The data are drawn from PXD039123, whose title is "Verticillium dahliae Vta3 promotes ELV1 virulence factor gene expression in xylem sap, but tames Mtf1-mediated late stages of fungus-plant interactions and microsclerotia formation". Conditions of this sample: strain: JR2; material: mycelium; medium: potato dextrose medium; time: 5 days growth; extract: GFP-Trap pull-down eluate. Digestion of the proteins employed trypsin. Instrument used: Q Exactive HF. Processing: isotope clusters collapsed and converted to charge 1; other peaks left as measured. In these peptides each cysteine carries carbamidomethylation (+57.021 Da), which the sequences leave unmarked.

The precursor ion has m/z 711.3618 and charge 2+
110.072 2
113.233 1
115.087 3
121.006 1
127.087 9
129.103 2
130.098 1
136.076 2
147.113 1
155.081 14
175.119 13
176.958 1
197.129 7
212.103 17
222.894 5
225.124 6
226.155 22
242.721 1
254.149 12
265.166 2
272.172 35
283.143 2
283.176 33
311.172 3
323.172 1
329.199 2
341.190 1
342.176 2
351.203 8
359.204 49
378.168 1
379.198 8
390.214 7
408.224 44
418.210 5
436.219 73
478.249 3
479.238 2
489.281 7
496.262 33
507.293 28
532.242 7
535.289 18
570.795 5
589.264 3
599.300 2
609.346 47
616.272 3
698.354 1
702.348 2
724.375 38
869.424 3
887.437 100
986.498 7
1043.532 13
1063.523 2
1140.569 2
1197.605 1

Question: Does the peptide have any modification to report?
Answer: Reportable modification: yes; cyclisation to pyroglutamate on the N-terminus.

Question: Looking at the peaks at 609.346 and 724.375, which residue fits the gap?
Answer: A gap of 115.029 fits aspartate (D), residue mass 115.027.

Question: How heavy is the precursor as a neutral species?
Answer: That works out to 1420.709 Da: (m/z − 1.00728) × 2.

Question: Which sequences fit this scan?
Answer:
1) [Gln->pyro-Glu]-QIGPGVYDIHSPR - confident, 99%

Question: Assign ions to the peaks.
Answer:
110.07	imm. H
127.09	internal-GP-CO
136.08	imm. Y
155.08	internal-GP
175.12	y1
197.13	a2
212.10	internal-GPG
225.12	b2
254.15	a3
272.17	y2
311.17	internal-GPGV
341.19	y3-H2O
342.18	y3-NH3
351.20	a4
359.20	y3
378.17	internal-VYD
379.20	b4
408.22	a5
418.21	b5-H2O
436.22	b5
478.25	y4-H2O
479.24	y4-NH3
496.26	y4
507.29	a6
532.24	internal-PGVYD
535.29	b6
570.80	y10++
599.30	y11++
609.35	y5
698.35	b7
702.35	parent-H2O++
724.38	y6
869.42	y7-H2O
887.44	y7
986.50	y8
1043.53	y9
1063.52	b10
1140.57	y10
1197.61	y11

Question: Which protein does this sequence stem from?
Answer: 5-methyltetrahydropteroyltriglutamate--homocysteine S-methyltransferase (BJF96_g7492, A0A2J8FR33), residues 696 to 708.

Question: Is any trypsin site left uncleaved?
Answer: No, none.